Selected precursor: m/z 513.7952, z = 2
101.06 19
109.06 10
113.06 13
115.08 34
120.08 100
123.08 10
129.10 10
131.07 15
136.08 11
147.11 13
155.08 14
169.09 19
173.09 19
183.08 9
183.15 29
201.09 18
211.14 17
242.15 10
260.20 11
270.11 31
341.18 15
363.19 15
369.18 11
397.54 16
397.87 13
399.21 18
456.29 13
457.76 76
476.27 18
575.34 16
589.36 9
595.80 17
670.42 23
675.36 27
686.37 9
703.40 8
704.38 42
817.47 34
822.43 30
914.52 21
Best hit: [-17.0265]-QVLQVITDK
Certainty: good
Mods: cyclisation to pyroglutamate on the N-terminus; Theoretical neutral mass: 1025.5757 Da; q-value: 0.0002; Protein: Large ribosomal subunit protein bL17 (rplQ, A0A2A2UJ92); Organism: Streptomyces albidoflavus; Neutral mass: 1025.576 Da; Order taken from the database: Q1-L3, T7-D8
Fragment ions: [(147.11, "y1"), (363.19, "y3"), (476.27, "y4"), (575.34, "y5"), (703.40, "y6"), (129.10, "y1-H2O"), (686.37, "y6-NH3")]

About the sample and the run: The digestion used trypsin. Setup: Orbitrap Exploris 480, HCD.